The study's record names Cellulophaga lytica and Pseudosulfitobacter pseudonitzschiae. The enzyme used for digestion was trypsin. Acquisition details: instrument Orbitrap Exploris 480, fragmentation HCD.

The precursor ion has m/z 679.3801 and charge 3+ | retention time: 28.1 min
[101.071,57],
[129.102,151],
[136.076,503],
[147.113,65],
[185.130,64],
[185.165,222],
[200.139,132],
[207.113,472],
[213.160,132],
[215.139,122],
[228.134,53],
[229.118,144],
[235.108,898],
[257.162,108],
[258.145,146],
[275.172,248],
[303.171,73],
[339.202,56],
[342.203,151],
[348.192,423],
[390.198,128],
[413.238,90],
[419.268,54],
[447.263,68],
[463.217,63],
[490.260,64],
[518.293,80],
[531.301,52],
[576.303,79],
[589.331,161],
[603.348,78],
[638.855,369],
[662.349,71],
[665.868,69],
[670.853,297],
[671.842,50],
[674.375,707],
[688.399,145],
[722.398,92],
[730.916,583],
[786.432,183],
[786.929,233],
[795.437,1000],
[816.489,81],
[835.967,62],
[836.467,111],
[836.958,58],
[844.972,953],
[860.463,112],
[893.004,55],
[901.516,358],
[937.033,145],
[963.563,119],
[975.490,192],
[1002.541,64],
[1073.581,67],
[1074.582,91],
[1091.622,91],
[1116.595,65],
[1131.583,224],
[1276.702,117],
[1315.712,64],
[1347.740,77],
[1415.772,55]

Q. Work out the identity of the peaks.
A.
101.071	imm. Q
129.102	y1-H2O
136.076	imm. Y
147.113	y1
185.130	internal AI
185.165	internal IV-CO
200.139	internal AK
207.113	a2
213.160	internal IV
229.118	internal VE
235.108	b2
257.162	y2-H2O
258.145	y2-NH3
275.172	y2
342.203	internal IVE
348.192	b3
390.198	y3
413.238	internal AIVE
419.268	a4
447.263	b4
518.293	y4
576.303	b5
589.331	y5
638.855	y11²⁺
665.868	b12-H2O²⁺
674.375	y12²⁺
688.399	y6
722.398	y13-NH3²⁺
730.916	y13²⁺
786.432	y14-H2O²⁺
786.929	y14-NH3²⁺
795.437	y14²⁺
816.489	y7
835.967	y15-H2O²⁺
836.467	y15-H2O²⁺ M+1
844.972	y15²⁺
893.004	y16-NH3²⁺
901.516	y16²⁺
937.033	y17²⁺
963.563	y8
1091.622	y9
1276.702	y11
1347.740	y12

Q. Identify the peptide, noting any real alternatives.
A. {"YAIVEIAGQQFKVAKDQK": "almost certain"}

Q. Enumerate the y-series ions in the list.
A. y1, y2, y3, y4, y5, y6, y7, y8, y9, y11, y12, y13, y14, y15, y16 and y17.

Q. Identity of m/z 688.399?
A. Ion y6 is the peak at m/z 688.399: the last 6 residues (VAKDQK), charge 1+.